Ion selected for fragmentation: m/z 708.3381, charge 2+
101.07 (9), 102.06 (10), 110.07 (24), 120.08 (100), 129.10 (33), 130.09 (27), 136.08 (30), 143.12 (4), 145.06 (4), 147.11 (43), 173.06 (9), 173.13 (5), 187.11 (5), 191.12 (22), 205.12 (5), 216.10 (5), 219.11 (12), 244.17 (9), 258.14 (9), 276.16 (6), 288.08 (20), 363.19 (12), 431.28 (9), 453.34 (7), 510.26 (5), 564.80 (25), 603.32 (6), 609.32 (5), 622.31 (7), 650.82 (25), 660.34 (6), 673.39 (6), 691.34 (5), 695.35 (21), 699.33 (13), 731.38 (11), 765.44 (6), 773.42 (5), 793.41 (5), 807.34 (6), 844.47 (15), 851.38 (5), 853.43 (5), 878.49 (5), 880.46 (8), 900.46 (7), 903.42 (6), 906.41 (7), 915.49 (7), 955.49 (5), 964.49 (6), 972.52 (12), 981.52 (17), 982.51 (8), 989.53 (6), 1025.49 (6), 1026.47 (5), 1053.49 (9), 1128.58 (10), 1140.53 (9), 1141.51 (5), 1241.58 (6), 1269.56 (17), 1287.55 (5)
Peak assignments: 102.06 imm E; 120.08 imm F; 129.10 y1-H2O; 130.09 y1-NH3; 145.06 a2; 147.11 y1; 173.06 b2; 258.14 y2-H2O; 276.16 y2; 288.08 b3; 363.19 y3; 510.26 y4; 564.80 y9^2; 609.32 y5; 622.31 y10^2; 650.82 y11^2; 699.33 prec-H2O^2; 765.44 y6; 807.34 b7; 906.41 b8; 964.49 y8-NH3; 981.52 y8; 1025.49 a9; 1053.49 b9; 1128.58 y9; 1140.53 b10; 1269.56 b11
Plausible peptides:
1. DGDFCIRVFSEK (confidence 75%)
2. DGDFCLRVFSEK (confidence 20%)
Leucine and isoleucine cannot be told apart here.
Observed mass: 1414.662 Da

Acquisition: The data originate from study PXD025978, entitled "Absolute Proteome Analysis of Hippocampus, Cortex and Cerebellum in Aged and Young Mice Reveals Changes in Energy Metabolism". The sample material stems from Mus musculus. Experimental condition: strain: C57BL/10J; extract: SDS lysate, MED FASP LysC and trypsin digest. Peptides were generated by digestion with trypsin. Note that the data were acquired on Q Exactive HF with HCD fragmentation.